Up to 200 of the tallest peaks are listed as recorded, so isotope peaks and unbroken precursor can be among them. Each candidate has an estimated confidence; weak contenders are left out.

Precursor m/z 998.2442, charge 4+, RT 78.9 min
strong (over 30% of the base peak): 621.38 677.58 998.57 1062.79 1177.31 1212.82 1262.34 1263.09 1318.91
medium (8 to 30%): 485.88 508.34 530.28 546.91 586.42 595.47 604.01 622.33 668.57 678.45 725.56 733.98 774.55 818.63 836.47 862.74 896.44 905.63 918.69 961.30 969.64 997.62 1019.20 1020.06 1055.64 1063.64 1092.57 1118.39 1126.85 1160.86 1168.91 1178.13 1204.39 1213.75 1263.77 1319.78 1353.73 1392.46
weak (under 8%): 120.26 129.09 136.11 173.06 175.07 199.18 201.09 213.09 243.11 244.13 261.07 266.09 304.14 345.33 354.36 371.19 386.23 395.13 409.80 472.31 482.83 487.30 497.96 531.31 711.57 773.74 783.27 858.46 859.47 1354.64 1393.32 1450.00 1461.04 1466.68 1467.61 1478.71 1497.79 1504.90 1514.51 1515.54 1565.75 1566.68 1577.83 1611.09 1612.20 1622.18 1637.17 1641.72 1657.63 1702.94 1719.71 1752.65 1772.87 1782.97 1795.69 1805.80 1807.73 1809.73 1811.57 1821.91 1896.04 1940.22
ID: HQELLSQQQNFIVATQSVQSFLDQHSHNLTPEER isolated at M+1 - 85%; else other - 15%
Modified residues: none; Calculated monoisotopic mass: 3987.9464 Da; Intensity explained: 54%; Species: Mus musculus; Precursor neutral mass: 3988.948 Da (M+1 peak)
Peak annotations: y1+ +R 175.07; y2+ +E 304.14; y4+ +PE 530.28; y7+ +NLT 858.46; y15++ 905.63; y16++ +Q 969.64; y17++ +V 1019.20; y18++ +S 1062.79; y19++ +Q 1126.85; y20++ +T 1177.31; y21++ +A 1212.82; y22++ +V 1262.34; y23++ +I 1318.91; y24++ +F 1392.46; b2+ +HQ 266.09; b3+ +E 395.13; b4+ +L 508.34; b5+ +L 621.38; b7+ +SQ 836.47; b8++ +Q 482.83; b9+ +Q 1092.57; b9++ 546.91; b10++ +N 604.01; b11+ +F 1353.73; b11++ 677.58; b12+ +I 1466.68; b12++ 733.98; b13++ +V 783.27; b26++ 1497.79; Imm-F 120.26; y4+ isotope 531.31; b5+ isotope 622.33; b11+ isotope 1354.64; b12+ isotope 1467.61

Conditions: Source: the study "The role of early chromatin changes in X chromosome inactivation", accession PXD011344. Sample species: Mus musculus. Sample conditions: strain: TX1072 female embryonic stem cell line or derived clone; material: embryonic stem cell nuclear extract; extract: anti-FLAG immunoprecipitation, on-bead digest. The proteins were cleaved with trypsin. Instrument: Orbitrap Fusion, HCD. Low-resolution MS/MS; allow 0.5 m/z on fragment masses.